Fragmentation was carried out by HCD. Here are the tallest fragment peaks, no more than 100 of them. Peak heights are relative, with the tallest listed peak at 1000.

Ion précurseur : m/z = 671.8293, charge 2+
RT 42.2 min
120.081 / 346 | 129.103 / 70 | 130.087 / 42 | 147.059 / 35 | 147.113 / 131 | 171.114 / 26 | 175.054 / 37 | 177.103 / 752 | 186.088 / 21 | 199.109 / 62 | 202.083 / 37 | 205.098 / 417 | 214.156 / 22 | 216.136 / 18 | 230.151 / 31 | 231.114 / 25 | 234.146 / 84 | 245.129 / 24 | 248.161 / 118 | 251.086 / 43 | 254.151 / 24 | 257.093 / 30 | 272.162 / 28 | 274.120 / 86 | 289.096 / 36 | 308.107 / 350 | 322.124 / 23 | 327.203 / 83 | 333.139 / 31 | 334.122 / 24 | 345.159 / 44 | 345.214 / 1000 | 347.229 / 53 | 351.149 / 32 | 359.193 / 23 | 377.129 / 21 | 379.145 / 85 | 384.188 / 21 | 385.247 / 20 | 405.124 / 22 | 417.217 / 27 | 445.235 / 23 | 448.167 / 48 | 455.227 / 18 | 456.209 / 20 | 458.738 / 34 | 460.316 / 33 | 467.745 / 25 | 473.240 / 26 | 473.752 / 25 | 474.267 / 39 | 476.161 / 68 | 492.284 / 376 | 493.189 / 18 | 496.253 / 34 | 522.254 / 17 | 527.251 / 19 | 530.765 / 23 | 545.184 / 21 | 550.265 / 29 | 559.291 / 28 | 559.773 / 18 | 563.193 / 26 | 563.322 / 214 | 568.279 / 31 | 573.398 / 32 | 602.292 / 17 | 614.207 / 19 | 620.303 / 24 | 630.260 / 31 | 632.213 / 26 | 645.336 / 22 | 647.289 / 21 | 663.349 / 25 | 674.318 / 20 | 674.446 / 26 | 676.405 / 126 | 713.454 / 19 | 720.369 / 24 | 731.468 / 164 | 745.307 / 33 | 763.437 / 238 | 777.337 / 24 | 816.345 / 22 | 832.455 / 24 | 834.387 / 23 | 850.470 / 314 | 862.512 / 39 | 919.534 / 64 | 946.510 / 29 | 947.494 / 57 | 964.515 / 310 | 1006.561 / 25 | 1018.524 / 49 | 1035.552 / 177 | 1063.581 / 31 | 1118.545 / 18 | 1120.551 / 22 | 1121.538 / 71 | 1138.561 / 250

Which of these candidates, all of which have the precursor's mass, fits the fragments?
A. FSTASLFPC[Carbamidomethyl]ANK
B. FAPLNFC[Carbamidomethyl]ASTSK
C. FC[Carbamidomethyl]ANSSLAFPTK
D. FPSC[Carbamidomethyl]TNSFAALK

Answer: C
Matching the b and y ions to the spectrum gives 1 for A, 2 for B, 13 for C and 2 for D.

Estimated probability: 99%
Assignments: 120.081 -> imm F; 129.103 -> y1-H2O; 130.087 -> y1-NH3; 147.113 -> y1; 171.114 -> int. PT-CO; 186.088 -> int. AN; 199.109 -> int. PT; 202.083 -> int. NS; 230.151 -> y2-H2O; 245.129 -> int. FP; 248.161 -> y2; 254.151 -> int. SLA-H2O; 272.162 -> int. SLA; 308.107 -> b2; 327.203 -> y3-H2O; 345.214 -> y3; 351.149 -> a3; 359.193 -> int. SSLA; 379.145 -> b3; 417.217 -> int. AFPT; 473.752 -> y9-H2O 2+; 476.161 -> b4-NH3; 492.284 -> y4; 493.189 -> b4; 563.193 -> b5-NH3; 563.322 -> y5; 676.405 -> y6; 763.437 -> y7; 832.455 -> y8-H2O; 850.470 -> y8; 946.510 -> y9-H2O; 947.494 -> y9-NH3; 964.515 -> y9; 1018.524 -> y10-NH3; 1035.552 -> y10